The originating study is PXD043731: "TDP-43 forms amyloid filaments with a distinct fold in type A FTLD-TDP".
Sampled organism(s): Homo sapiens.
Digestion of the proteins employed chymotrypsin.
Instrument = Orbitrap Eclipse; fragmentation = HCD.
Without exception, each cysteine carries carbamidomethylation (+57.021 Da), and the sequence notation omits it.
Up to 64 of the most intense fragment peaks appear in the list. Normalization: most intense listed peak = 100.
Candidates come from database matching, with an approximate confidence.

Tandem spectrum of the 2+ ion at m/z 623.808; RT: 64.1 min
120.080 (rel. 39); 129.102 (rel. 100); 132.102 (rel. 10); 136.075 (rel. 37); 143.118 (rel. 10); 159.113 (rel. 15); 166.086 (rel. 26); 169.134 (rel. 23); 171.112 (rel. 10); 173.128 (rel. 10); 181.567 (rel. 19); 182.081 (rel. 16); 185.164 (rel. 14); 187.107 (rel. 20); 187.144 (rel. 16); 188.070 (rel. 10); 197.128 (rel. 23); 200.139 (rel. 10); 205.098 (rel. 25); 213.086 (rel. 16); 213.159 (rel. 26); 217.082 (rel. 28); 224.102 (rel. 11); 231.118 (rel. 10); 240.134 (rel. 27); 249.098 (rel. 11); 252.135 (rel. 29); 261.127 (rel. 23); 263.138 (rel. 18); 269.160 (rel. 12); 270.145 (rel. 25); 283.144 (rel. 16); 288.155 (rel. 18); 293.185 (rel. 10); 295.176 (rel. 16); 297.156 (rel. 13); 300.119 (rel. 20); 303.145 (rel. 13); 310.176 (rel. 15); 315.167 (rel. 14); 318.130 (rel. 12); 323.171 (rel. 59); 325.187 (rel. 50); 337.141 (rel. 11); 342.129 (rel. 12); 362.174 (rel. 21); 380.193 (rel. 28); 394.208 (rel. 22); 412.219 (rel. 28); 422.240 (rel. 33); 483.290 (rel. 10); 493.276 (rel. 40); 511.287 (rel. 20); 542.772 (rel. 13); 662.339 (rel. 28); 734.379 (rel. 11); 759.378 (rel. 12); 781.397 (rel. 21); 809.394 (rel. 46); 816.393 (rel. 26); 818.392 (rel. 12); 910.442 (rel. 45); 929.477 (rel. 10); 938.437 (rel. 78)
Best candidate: TDTLGSIQQHF - 90%
Elemental formula: C54H83N15O19
Share of listed intensity explained: 15%
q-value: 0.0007
Source protein: Proto-oncogene vav (VAV1, P15498)
Protein's organism: Homo sapiens
Observed mass: 1245.601 Da
Residues the ladder does not order: T1-D2, S6-Q9
Peak assignments: [(166.086, "y1+"), (303.145, "y2+"), (759.378, "y6+"), (380.193, "y6++"), (816.393, "y7+"), (929.477, "y8+"), (217.082, "b2+"), (318.130, "b3+"), (300.119, "b3-H2O+"), (120.080, "immonium F")]